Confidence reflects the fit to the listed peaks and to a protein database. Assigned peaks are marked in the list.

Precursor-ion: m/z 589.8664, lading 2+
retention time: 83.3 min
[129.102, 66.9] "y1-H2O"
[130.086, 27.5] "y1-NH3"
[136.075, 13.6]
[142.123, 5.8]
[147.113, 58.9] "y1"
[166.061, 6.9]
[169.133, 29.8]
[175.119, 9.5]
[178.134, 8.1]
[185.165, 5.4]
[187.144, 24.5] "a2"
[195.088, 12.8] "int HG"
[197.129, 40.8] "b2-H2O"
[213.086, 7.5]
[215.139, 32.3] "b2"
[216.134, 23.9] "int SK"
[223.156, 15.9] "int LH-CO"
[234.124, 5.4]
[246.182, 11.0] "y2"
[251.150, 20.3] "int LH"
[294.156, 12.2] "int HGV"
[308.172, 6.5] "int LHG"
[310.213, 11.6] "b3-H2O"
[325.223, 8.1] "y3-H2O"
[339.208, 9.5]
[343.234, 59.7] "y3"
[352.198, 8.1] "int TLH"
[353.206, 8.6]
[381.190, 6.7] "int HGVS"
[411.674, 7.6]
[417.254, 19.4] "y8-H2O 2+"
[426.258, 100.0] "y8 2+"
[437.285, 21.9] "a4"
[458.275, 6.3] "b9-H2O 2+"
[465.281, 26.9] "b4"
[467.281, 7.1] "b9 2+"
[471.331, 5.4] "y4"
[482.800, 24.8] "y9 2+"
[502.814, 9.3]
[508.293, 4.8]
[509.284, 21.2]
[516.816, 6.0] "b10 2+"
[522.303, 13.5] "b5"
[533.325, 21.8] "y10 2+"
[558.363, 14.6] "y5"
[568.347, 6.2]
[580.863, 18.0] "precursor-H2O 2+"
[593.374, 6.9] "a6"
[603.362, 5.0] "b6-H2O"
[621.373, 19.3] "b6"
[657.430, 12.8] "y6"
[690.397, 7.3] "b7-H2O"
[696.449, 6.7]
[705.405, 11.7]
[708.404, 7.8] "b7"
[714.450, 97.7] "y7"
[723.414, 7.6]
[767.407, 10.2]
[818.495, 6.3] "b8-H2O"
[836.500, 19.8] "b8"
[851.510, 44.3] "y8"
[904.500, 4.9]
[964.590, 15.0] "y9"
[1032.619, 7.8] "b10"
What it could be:
#1 LTLHGVSKPVK, 99%
Modifications: none | Molecular formula: C54H95N15O14 | Precursor error: -0.0 ppm | Explained intensity: 83% | From protein: Polyprenyl-pyrophosphate binding protein (yceI, Q1LJ50) | Location: 128-138 | Measured neutral mass: 1177.718 Da | Residues whose order the peaks leave open: none

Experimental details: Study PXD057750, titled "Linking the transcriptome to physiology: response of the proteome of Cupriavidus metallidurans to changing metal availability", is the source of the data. The sample was obtained from Cupriavidus metallidurans CH34. Sample details: medium: Tris-buffered mineral salt medium with sodium gluconate. Digestion was done with trypsin. Peptides were fragmented with HCD and the spectra were recorded on Orbitrap Exploris 480.